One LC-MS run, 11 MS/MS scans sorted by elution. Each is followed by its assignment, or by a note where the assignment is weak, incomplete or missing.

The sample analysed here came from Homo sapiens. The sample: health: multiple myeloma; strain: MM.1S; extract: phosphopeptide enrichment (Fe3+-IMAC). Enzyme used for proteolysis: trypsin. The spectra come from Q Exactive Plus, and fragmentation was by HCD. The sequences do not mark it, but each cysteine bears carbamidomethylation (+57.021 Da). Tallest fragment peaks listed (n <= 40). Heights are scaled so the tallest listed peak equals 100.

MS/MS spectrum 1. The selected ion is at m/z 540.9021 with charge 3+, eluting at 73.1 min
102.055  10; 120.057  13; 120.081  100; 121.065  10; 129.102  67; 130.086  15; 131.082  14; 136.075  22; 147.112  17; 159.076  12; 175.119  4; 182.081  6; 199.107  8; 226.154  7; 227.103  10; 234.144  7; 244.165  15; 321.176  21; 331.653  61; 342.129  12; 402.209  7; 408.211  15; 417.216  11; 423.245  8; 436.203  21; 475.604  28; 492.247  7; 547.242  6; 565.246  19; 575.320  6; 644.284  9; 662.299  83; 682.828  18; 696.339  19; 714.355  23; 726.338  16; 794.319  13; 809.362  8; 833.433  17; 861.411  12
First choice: ASSRVS(ph)GSFPEDSSK
Confidence: fairly confident, 85%
Other contenders: ASSRVSGS(ph)FPEDSSK, doubtful, 10%
Formula: C63H102N19O29P; Calculated monoisotopic mass: 1619.6828 Da; Cleavages seen: 9 of 14
Assignments under the best match: {"102.055": "imm. E", "120.081": "imm. F", "129.102": "y1-H2O", "130.086": "y1-NH3", "131.082": "a2", "147.112": "y1", "159.076": "b2", "199.107": "internal PE-CO", "227.103": "internal PE", "234.144": "y2", "321.176": "y3", "331.653": "y6++", "342.129": "internal PED", "402.209": "b4", "436.203": "y4", "565.246": "y5", "644.284": "y6-H2O", "662.299": "y6", "682.828": "y13-H3PO4++", "714.355": "b8-H3PO4", "726.338": "y14-H3PO4++", "794.319": "b8-H2O", "809.362": "y7"}

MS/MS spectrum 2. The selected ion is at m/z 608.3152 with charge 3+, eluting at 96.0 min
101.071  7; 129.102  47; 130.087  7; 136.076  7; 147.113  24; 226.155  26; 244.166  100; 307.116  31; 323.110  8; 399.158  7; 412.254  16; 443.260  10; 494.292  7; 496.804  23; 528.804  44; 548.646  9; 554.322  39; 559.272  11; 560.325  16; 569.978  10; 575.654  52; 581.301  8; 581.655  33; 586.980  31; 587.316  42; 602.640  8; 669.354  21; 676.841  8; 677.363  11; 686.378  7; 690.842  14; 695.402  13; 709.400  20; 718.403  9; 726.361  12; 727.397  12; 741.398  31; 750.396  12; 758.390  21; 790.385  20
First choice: RTM(ox)LLLSRS(ph)PEAQPK
Confidence: fairly confident, 85%
Other contenders: none
Formula: C74H132N23O26PS; Calculated monoisotopic mass: 1821.9172 Da; Cleavages seen: 6 of 14
Assignments: {"101.071": "imm. Q", "129.102": "y1-H2O", "130.087": "y1-NH3", "147.113": "y1", "226.155": "y2-H2O", "244.166": "y2", "443.260": "y4", "494.292": "b8++", "528.804": "b9-H3PO4++", "575.654": "p-H3PO4+++", "586.980": "p-CH4SO+++", "587.316": "p-CH4SO+++ isotope", "602.640": "p-NH3+++", "669.354": "y6", "677.363": "b12-H3PO4++", "690.842": "b11++", "726.361": "b12++", "741.398": "b13-H3PO4++", "790.385": "b13++"}

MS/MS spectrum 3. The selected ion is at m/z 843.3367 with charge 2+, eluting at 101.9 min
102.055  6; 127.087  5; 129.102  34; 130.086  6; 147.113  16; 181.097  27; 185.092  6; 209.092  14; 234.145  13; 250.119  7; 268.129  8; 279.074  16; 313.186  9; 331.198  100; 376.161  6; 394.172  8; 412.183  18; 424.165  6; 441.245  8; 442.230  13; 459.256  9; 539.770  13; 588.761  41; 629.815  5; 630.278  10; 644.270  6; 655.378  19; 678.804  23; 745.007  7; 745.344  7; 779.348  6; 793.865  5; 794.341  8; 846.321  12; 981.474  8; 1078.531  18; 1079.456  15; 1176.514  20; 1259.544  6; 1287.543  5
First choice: GSSPT(ph)PPCS(ph)PVQPSK
Confidence: fairly confident, 95%
Other contenders: none
Formula: C64H106N18O29P2S; Calculated monoisotopic mass: 1684.6569 Da; Cleavages seen: 7 of 14
Assignments: {"129.102": "y1-H2O", "130.086": "y1-NH3", "147.113": "y1", "185.092": "internal SP", "234.145": "y2", "279.074": "internal PT(ph)", "313.186": "y3-H2O", "331.198": "y3", "412.183": "b5-H3PO4", "441.245": "y4-H2O", "442.230": "y4-NH3", "459.256": "y4", "539.770": "y10-H3PO4++", "588.761": "y10++", "630.278": "y11-H3PO4++", "655.378": "y6", "678.804": "y12-H3PO4++", "794.341": "p-H3PO4++", "981.474": "y9-H3PO4", "1078.531": "y10-H3PO4", "1079.456": "y9", "1176.514": "y10", "1259.544": "y11-H3PO4"}

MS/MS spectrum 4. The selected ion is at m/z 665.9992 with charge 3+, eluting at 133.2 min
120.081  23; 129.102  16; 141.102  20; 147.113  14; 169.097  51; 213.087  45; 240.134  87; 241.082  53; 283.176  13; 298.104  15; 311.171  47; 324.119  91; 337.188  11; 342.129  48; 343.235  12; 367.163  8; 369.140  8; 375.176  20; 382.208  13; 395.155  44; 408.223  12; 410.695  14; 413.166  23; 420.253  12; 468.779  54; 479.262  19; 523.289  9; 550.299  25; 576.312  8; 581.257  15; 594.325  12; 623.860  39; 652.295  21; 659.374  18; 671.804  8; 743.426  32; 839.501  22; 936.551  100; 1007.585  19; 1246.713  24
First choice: (ac)-S(ph)ETAPAAPAAAPPAEKAPVK
Confidence: fairly confident, 85%
Other contenders: (ac)-SET(ph)APAAPAAAPPAEKAPVK, doubtful, 10%
Formula: C85H139N22O31P; Calculated monoisotopic mass: 1994.9714 Da; Cleavages seen: 8 of 19
Assignments under the best match: {"129.102": "y1-H2O", "141.102": "internal AP-CO", "147.113": "y1", "169.097": "internal AP", "240.134": "internal APA", "241.082": "b2-H3PO4", "311.171": "internal APAA", "337.188": "internal PAAP", "342.129": "b3-H3PO4", "343.235": "y3", "408.223": "internal PAAPA", "413.166": "b4-H3PO4", "420.253": "y8++", "468.779": "y9++", "479.262": "internal PAAPAA", "523.289": "internal PPAEK", "581.257": "b6-H3PO4", "594.325": "internal PPAEKA", "623.860": "y13++", "652.295": "b7-H3PO4", "659.374": "y14++", "743.426": "y16++", "839.501": "y8", "936.551": "y9", "1007.585": "y10", "1246.713": "y13"}

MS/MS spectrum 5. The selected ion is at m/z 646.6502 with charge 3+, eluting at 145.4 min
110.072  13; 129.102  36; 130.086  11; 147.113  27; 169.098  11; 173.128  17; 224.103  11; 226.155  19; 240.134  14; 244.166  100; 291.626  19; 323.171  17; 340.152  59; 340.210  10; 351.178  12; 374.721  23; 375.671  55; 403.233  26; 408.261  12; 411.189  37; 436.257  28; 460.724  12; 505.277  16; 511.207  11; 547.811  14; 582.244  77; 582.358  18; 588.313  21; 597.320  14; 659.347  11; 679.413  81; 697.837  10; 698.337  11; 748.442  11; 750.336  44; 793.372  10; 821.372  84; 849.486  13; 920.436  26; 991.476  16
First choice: HGGVCAPAAVATS(ph)PPGAIPK
Confidence: confident, 98%
Other contenders: none
Formula: C81H133N24O27PS; Calculated monoisotopic mass: 1936.9230 Da; Cleavages seen: 12 of 19
Assignments: {"110.072": "imm. H", "129.102": "y1-H2O", "130.086": "y1-NH3", "147.113": "y1", "169.098": "internal AP", "226.155": "y2-H2O", "240.134": "internal APA", "244.166": "y2", "291.626": "b6++", "323.171": "internal PPGA", "340.152": "b7++", "340.210": "y7++", "351.178": "b4", "374.721": "y8-H3PO4++", "375.671": "b8++", "411.189": "b9++", "436.257": "internal PPGAI", "460.724": "b10++", "511.207": "b5", "582.244": "b6", "582.358": "y6", "679.413": "y7", "748.442": "y8-H3PO4", "750.336": "b8", "793.372": "a9", "821.372": "b9", "849.486": "y9-H3PO4", "920.436": "b10", "991.476": "b11"}

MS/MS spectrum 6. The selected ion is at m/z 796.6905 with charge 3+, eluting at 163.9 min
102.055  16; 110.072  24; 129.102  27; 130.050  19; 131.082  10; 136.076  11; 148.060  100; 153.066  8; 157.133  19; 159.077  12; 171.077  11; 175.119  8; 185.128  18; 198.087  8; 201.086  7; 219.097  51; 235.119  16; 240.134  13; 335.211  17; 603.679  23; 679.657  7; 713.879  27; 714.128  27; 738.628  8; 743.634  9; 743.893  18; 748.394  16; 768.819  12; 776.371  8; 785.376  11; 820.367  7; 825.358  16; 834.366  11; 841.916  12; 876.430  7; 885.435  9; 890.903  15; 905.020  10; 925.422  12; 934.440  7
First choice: ALEKQNS(ph)AYNMHSILSNTSAE
Confidence: tentative, 50%
Other contenders: ALEKQNSAYNMHS(ph)ILSNTSAE, doubtful, 35%
Assignments under the best match: {"102.055": "imm. E", "110.072": "imm. H", "130.050": "y1-H2O", "131.082": "internal SA-CO", "136.076": "imm. Y", "148.060": "y1", "157.133": "a2", "159.077": "internal SA", "185.128": "b2", "201.086": "y2-H2O", "219.097": "y2", "768.819": "b13-H2O++", "785.376": "b14-H3PO4++", "825.358": "b14-H2O++", "834.366": "b14++", "841.916": "b15-H3PO4++", "885.435": "b16-H3PO4++", "890.903": "b15++", "925.422": "b16-H2O++"}

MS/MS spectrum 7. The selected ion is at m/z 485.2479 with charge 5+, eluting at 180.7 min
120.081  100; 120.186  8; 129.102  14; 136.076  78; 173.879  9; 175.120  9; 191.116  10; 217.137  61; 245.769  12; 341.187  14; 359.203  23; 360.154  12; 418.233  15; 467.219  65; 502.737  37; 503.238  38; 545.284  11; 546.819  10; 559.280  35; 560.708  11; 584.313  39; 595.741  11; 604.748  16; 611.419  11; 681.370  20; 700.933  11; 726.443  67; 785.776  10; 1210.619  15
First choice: RRS(ph)LPAGDALYLSFNPPQPSR
Confidence: fairly confident, 90%
Other contenders: none
Formula: C104H165N32O33P; Calculated monoisotopic mass: 2421.1954 Da; Cleavages seen: 7 of 20
Assignments: {"120.081": "imm. F", "136.076": "imm. Y", "175.120": "y1", "341.187": "y6++", "359.203": "y3", "418.233": "b8-H3PO4++", "467.219": "b8++", "502.737": "b9++", "503.238": "b9++ isotope", "559.280": "b10++", "584.313": "y5", "681.370": "y6"}

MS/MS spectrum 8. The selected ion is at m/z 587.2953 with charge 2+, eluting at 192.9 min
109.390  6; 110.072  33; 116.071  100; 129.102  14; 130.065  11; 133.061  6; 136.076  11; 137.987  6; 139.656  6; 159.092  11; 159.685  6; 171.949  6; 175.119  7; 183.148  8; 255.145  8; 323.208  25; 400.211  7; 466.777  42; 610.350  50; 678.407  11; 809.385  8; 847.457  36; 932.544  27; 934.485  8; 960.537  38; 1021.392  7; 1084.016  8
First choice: GWRPLPAS(ph)LP
Confidence: fairly confident, 90%
Other contenders: none
Formula: C52H81N14O15P; Calculated monoisotopic mass: 1172.5743 Da; Cleavages seen: 3 of 9
Assignments: {"116.071": "y1", "159.092": "imm. W", "400.211": "b3", "610.350": "b5", "847.457": "b8-H3PO4", "960.537": "b9-H3PO4"}

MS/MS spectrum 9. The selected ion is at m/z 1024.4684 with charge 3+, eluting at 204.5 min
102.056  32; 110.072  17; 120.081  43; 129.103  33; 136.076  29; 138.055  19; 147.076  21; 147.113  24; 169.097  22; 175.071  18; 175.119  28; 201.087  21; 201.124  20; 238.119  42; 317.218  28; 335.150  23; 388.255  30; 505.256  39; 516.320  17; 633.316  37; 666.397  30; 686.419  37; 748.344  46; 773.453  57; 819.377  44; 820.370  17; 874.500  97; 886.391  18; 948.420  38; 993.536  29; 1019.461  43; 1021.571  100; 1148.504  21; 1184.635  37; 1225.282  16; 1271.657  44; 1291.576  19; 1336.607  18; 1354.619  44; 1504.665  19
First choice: SSGGSGGGPLSHFYSGS(ph)PTSYFTSGLQAGLK
Confidence: leaning, 65%
Other contenders: SSGGSGGGPLSHFYS(ph)GSPTSYFTSGLQAGLK, doubtful, 15%
Assignments under the best match: {"110.072": "imm. H", "120.081": "imm. F", "129.103": "y1-H2O", "136.076": "imm. Y", "147.076": "a2", "147.113": "y1", "175.071": "b2", "201.124": "internal LS", "317.218": "y3", "388.255": "y4", "516.320": "y5", "686.419": "y7", "773.453": "y8", "874.500": "y9", "1021.571": "y10", "1184.635": "y11", "1271.657": "y12", "1291.576": "b14"}

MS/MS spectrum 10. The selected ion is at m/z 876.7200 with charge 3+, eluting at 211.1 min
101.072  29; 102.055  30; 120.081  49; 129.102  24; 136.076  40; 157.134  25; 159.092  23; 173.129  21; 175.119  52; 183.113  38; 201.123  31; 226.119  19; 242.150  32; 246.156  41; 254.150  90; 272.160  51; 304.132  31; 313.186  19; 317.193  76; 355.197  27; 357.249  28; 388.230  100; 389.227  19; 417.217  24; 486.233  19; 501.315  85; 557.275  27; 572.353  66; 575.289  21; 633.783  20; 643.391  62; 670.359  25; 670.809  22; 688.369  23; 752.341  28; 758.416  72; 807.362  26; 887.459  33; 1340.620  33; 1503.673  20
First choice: LSAITMALQYGS(ph)ES(ph)EEDAALAAAR
Confidence: leaning, 80%
Other contenders: LSAITMALQY(ph)GSES(ph)EEDAALAAAR, doubtful, 10%
Assignments under the best match: {"101.072": "imm. Q", "102.055": "imm. E", "136.076": "imm. Y", "173.129": "a2", "175.119": "y1", "183.113": "b2-H2O", "201.123": "b2", "242.150": "internal LQ", "246.156": "y2", "254.150": "b3-H2O", "272.160": "b3", "304.132": "internal TMA", "313.186": "internal ALQ", "317.193": "y3", "388.230": "y4", "417.217": "internal AITM", "501.315": "y5", "572.353": "y6", "643.391": "y7", "670.359": "b7-H2O", "688.369": "b7", "758.416": "y8", "887.459": "y9"}

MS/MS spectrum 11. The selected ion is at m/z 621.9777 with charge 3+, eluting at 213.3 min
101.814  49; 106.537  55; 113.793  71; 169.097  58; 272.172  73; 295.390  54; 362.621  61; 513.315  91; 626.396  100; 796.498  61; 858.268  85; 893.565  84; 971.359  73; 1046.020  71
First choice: AS(ph)AVS(ph)PANLPAVLLQPR
Confidence: fairly confident, 90%
Other contenders: none
Formula: C76H132N22O28P2; Calculated monoisotopic mass: 1862.9057 Da; Cleavages seen: 6 of 16
Assignments: {"169.097": "internal PA", "272.172": "y2", "513.315": "y4", "626.396": "y5", "796.498": "y7", "858.268": "b8", "893.565": "y8", "971.359": "b9"}